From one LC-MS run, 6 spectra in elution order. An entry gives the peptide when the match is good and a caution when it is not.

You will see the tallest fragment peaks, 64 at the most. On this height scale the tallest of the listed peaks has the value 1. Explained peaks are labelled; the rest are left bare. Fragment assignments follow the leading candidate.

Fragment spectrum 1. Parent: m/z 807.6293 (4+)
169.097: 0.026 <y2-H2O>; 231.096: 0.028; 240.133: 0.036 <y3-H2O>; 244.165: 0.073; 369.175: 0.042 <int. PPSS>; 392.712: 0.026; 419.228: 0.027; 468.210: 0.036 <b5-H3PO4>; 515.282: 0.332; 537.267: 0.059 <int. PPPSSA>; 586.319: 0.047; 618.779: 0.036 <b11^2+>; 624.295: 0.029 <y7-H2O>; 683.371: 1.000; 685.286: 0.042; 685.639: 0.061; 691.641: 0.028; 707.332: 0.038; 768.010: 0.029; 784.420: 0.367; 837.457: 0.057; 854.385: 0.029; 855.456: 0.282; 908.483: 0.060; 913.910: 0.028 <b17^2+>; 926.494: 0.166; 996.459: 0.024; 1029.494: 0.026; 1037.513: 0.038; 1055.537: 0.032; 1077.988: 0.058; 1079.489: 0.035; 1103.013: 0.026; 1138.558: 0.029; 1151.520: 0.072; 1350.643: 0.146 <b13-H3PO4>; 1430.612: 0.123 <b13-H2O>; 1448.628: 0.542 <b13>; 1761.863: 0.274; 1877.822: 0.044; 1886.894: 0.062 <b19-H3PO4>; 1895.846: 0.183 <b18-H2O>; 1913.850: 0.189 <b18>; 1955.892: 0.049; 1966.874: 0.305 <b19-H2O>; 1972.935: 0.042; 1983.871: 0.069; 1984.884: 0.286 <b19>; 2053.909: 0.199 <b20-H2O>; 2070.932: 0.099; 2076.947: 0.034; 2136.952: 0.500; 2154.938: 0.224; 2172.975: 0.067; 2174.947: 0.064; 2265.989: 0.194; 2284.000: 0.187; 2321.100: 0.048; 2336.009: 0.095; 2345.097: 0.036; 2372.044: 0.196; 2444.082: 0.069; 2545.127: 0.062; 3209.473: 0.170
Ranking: {"TPAES[Phospho]PKTESKPDPPPSSASAEAATAADTPAPA": 0.45, "TPAESPKTES[Phospho]KPDPPPSSASAEAATAADTPAPA": 0.05, "T[Phospho]PAESPKTESKPDPPPSSASAEAATAADTPAPA": 0.05}
The doubt is over which residue is modified.

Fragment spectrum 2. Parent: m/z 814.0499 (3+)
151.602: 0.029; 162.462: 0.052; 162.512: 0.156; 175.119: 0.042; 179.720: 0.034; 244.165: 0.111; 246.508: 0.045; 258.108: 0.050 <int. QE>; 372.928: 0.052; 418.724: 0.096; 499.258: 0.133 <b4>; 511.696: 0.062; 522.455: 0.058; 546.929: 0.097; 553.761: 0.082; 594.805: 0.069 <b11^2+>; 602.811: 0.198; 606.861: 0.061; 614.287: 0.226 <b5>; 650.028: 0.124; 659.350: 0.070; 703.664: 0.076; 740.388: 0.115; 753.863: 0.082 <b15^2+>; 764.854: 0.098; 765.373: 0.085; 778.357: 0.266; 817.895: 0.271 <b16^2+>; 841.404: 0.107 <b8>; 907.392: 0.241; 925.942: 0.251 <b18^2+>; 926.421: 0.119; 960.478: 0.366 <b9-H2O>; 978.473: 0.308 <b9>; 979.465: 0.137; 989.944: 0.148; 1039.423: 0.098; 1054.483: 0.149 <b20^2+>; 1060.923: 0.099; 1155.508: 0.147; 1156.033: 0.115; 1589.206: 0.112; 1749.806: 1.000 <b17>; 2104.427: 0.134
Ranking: {"RLNDN[Deamidated]GGLHPISSSGQDTQESNL": 0.90}
Mods: deamidation on N5
Calculated mass: 2439.1262 Da
Precursor mass error: +0.7 ppm
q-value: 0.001
Protein: Neuronal-specific septin-3 (septin3, A0A6P6LYG3)

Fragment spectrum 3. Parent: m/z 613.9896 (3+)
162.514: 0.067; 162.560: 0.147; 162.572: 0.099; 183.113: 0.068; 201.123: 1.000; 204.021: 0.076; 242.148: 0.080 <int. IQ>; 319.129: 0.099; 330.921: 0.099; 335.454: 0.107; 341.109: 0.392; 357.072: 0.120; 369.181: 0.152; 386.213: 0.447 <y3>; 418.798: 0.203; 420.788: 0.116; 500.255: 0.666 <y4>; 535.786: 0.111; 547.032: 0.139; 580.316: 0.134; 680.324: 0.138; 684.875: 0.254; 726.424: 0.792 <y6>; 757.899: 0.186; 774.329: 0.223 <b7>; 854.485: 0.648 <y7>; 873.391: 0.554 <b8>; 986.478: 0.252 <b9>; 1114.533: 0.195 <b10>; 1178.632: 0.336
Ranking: {"VKN[Deamidated]NDDSVIQLLNPNR": 0.45, "VKNN[Deamidated]DDSVIQLLNPNR": 0.40}
The doubt is over which residue is modified.

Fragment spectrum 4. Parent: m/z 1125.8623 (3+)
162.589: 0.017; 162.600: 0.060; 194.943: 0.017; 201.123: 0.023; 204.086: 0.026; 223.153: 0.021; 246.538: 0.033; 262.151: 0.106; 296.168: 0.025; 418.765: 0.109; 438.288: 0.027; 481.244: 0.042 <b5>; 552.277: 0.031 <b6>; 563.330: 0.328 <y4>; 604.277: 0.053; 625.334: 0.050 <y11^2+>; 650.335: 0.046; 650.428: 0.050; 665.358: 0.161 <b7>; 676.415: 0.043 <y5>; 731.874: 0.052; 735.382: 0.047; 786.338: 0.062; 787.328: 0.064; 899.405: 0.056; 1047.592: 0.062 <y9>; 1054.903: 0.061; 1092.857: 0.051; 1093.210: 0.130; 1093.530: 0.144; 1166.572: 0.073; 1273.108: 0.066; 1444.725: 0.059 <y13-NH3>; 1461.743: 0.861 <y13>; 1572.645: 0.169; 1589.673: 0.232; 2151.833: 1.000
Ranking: {"PGPTQALS[Phospho]PNGENNNDIIPDSDGSNIIPYRK isolated at M+2": 0.70, "PGPTQALS[Phospho]PN[Deamidated]GENNNDIIPDSDGSNIIPYRK isolated at M+1": 0.05}
The extra dalton could be deamidation or an isotope peak.

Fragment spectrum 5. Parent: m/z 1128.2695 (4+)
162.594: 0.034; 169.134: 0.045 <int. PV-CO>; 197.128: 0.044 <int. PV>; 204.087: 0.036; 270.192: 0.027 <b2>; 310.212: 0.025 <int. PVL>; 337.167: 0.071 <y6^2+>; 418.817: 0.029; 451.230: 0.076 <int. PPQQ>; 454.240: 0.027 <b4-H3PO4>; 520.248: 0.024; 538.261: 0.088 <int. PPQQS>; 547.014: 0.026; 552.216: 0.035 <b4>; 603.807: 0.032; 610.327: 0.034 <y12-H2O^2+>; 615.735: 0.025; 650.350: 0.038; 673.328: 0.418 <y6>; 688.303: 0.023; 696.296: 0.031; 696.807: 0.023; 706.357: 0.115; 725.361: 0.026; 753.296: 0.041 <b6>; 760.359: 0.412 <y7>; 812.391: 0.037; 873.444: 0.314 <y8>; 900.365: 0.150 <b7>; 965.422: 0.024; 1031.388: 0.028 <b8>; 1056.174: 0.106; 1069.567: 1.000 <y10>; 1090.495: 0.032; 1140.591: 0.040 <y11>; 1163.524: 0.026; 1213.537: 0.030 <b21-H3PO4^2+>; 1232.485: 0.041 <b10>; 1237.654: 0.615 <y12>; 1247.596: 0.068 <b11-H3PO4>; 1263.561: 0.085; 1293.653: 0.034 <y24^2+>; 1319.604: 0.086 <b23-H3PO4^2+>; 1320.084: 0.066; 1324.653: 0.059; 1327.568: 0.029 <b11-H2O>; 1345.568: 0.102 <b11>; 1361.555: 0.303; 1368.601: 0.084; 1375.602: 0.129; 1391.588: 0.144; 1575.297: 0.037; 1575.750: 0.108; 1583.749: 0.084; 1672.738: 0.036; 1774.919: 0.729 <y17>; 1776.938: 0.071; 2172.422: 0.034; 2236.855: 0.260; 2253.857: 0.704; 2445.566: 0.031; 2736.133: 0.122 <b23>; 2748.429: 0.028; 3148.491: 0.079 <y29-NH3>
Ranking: {"RLS[Phospho]DSNFMSNLPN[Deamidated]GYM[Oxidation]SDLQRPDPPQQSPAPVLSPGSQER": 0.85}
Mods: phosphorylation on S3, deamidation on N13 and oxidation on M16
Calculated mass: 4509.0366 Da
Precursor mass error: +2.7 ppm
Protein: Synapsin-1 (LOC113096335, A0A6P6P9R4)

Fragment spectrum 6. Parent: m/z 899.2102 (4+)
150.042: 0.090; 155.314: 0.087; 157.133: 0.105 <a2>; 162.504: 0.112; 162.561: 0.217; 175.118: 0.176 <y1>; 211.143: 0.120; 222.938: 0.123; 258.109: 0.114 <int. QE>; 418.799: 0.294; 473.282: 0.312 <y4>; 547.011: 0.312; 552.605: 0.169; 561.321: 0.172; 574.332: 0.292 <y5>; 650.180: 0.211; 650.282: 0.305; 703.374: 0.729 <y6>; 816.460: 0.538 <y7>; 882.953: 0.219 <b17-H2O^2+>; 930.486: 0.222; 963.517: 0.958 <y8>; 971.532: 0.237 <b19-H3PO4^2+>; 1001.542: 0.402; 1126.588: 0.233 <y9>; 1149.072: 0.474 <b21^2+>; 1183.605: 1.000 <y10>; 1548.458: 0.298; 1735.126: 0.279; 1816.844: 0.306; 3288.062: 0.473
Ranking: {"ALSVGIQNRS[Phospho]PKPGPVTQEQELGYFLETGLQR isolated at M+1": 0.50, "ALS[Phospho]VGIQNRSPKPGPVTQEQELGYFLETGLQR isolated at M+1": 0.35, "ALSVGIQNRSPKPGPVT[Phospho]QEQELGYFLETGLQR isolated at M+1": 0.05}
The doubt is over which residue is modified.
Protein: Tetratricopeptide repeat protein 7B (LOC113070399, A0A6P6MT16)

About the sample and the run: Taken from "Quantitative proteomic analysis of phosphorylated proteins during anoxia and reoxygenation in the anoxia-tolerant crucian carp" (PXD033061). The sample comes from Carassius carassius. The digest was prepared with trypsin. Measured on Q Exactive.